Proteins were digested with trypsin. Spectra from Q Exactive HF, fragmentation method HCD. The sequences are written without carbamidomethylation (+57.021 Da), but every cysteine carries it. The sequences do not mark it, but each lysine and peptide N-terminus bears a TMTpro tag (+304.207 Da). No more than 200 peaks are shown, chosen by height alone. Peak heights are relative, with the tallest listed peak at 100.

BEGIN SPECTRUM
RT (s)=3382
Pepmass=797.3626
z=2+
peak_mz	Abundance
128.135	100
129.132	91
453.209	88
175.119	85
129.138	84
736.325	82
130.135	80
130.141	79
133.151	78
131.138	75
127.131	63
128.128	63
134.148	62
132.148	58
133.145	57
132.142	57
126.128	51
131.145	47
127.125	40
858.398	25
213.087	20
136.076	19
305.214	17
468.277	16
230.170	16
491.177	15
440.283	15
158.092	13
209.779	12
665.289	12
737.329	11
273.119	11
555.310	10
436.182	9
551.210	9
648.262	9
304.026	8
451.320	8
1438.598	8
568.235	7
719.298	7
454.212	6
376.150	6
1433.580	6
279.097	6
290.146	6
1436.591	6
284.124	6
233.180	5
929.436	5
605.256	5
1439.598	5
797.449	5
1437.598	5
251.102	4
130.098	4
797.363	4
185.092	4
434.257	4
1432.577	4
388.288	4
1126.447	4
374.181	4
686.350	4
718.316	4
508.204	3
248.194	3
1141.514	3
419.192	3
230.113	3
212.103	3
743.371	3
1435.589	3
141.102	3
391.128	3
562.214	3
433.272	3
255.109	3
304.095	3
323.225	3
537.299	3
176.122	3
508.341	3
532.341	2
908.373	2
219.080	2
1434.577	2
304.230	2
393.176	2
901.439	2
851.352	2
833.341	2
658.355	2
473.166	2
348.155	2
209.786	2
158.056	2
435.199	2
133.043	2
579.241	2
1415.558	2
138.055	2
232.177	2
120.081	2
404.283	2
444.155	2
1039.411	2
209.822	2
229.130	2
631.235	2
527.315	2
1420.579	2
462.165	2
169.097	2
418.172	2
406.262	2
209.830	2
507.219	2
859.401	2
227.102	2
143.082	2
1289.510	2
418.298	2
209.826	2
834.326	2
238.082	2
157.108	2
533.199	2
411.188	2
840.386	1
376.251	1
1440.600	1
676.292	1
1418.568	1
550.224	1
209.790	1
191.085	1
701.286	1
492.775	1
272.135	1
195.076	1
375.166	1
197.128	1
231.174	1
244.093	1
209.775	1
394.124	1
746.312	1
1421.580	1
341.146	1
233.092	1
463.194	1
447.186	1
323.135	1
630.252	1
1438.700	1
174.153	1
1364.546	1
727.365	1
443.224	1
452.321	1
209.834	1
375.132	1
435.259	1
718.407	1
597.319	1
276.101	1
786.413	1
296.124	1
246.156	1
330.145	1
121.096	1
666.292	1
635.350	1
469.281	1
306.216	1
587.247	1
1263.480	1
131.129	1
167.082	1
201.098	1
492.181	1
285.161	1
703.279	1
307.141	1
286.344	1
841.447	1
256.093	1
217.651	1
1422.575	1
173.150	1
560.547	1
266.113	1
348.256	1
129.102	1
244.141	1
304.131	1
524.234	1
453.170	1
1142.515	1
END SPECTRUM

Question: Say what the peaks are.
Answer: 175.119: y1, 290.146: y2, 453.209: y3, 568.235: y4, 665.289: y5, 736.325: y6, 851.352: y7, 908.373: y8, 1039.411: y9, 1126.447: y10, 468.277: b1, 555.310: b2, 686.350: b3, 743.371: b4, 858.398: b5, 929.436: b6, 1141.514: b8, 157.108: y1-H2O, 158.092: y1-NH3, 272.135: y2-H2O, 273.119: y2-NH3, 435.199: y3-H2O, 436.182: y3-NH3, 550.224: y4-H2O, 551.210: y4-NH3, 648.262: y5-NH3, 718.316: y6-H2O, 719.298: y6-NH3, 833.341: y7-H2O, 834.326: y7-NH3, 537.299: b2-H2O, 840.386: b5-H2O, 440.283: a1, 527.315: a2, 658.355: a3, 901.439: a6, 797.363: precursor++, 141.102: AP-CO internal, 169.097: AP internal, 185.092: PD-CO internal, 191.085: SM-CO internal, 213.087: PD internal, 219.080: SM internal, 244.093: GDA internal, 251.102: DY-CO internal, 276.101: SMG internal, 279.097: DY internal, 284.124: DAP internal, 304.095: MGD internal, 341.146: GDAP internal, 375.132: MGDA internal, 376.150: PDY internal, 391.128: SMGD internal, 394.124: DYD internal, 447.186: APDY internal, 491.177: PDYD internal, 136.076: imm(Y), 305.214: tag ion, 126.128: reporter ion, 127.125: reporter ion, 127.131: reporter ion, 128.128: reporter ion, 128.135: reporter ion, 129.132: reporter ion, 129.138: reporter ion, 130.135: reporter ion, 130.141: reporter ion, 131.138: reporter ion, 131.145: reporter ion, 132.142: reporter ion, 132.148: reporter ion, 133.145: reporter ion, 133.151: reporter ion, 134.148: reporter ion, 176.122: y1 isotope, 306.216: tag ion isotope, 454.212: y3 isotope, 469.281: b1 isotope, 492.181: PDYD internal isotope, 666.292: y5 isotope, 737.329: y6 isotope, 859.401: b5 isotope, 1142.515: b8 isotope

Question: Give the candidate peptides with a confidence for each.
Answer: YSMGDAPDYDR
ID confidence: high
Also possible: -

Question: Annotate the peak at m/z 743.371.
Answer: It is b4 at m/z 743.371: the first 4 residues (YSMG), charge 1+.

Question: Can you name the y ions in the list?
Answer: y1, y2, y3, y4, y5, y6, y7, y8, y9 and y10.